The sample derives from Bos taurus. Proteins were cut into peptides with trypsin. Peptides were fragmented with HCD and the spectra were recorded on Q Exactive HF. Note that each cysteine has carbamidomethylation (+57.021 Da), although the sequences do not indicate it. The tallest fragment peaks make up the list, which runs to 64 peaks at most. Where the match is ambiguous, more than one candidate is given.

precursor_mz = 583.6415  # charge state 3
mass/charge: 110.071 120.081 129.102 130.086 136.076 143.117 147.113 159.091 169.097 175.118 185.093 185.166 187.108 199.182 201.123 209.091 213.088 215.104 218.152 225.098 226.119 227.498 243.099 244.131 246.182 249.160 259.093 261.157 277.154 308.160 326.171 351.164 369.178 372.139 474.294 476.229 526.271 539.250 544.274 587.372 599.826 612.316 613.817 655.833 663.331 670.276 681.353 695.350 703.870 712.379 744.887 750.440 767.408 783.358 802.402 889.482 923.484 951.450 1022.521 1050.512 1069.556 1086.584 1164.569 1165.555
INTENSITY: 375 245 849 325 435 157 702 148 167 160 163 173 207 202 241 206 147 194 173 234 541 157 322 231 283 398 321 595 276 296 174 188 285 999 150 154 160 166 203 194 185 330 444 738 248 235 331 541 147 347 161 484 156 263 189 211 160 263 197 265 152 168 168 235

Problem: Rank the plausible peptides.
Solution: [-17.0265]-QTLLSHYRPFYVNK
Confidence: almost certain, 99%

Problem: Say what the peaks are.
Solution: 147.113 [y1], 261.157 [y2], 767.408 [y6], 1086.584 [y8], 612.316 [y9++], 655.833 [y10++], 712.379 [y11++], 213.088 [b2], 326.171 [b3], 613.817 [b10++], 695.350 [b11++], 744.887 [b12++], 129.102 [y1-H2O], 130.086 [y1-NH3], 244.131 [y2-NH3], 1069.556 [y8-NH3], 703.870 [y11-NH3++], 308.160 [b3-H2O], 185.093 [a2], 110.071 [imm H], 120.081 [imm F], 136.076 [imm Y]